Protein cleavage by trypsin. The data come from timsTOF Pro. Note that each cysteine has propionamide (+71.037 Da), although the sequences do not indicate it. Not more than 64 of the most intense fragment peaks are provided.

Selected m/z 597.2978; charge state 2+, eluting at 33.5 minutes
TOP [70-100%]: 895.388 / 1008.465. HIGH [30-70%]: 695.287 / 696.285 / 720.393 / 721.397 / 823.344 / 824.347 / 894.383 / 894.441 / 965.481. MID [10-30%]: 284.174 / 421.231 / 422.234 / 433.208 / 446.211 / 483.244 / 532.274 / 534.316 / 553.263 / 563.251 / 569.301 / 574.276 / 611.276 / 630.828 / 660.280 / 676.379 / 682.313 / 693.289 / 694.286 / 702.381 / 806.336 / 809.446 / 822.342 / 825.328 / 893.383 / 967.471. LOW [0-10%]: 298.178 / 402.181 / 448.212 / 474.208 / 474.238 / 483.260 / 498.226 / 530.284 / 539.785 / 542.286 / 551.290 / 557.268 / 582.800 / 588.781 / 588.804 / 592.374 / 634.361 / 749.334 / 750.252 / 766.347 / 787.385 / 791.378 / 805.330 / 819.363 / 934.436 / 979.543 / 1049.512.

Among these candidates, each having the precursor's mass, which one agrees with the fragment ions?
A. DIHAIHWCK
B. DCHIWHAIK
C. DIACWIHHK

Answer: C (DIACWIHHK). Matched ions (b and y): 3 for A, 1 for B and 10 for C.

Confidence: 99%
Interpreted peaks:
284.174,y_2
421.231,y_3
446.211,a_4
474.208,b_4
483.244,y_7(2+)
534.316,y_4
539.785,y_8(2+)
588.781,prec-NH3(2+)
611.276,CWIH internal
660.280,b_5
720.393,y_5
894.441,y_6
965.481,y_7